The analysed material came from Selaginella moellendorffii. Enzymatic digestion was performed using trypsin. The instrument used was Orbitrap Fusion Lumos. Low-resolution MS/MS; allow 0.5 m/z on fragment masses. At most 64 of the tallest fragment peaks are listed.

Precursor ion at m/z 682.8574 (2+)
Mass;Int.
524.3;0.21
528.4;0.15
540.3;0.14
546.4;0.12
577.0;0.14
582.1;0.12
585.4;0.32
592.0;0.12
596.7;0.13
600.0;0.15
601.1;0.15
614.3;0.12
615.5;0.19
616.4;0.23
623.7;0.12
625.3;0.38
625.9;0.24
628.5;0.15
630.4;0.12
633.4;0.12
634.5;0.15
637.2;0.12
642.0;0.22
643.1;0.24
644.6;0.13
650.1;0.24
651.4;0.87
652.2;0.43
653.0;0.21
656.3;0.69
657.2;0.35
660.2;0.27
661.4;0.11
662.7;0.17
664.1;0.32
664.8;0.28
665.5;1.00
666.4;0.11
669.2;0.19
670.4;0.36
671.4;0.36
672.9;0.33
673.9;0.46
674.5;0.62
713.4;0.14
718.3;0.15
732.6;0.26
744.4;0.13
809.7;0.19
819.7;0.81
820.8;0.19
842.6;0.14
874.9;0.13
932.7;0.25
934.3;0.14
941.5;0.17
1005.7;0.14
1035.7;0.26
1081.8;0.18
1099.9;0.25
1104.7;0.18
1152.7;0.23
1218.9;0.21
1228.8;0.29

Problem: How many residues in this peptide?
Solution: 13 residues.

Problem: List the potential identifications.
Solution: DSETLSFGGKPVK
Estimated confidence: 99%
Other possibilities: none close

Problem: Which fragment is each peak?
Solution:
m/z 528.4: y5 or b5-18
m/z 546.4: b5
m/z 582.1: y11^2
m/z 585.4: y6
m/z 633.4: b6
m/z 673.9: p-18^2
m/z 732.6: y7
m/z 819.7: y8
m/z 820.8: y8 isotope
m/z 932.7: y9
m/z 1218.9: b12

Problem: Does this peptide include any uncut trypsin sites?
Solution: None.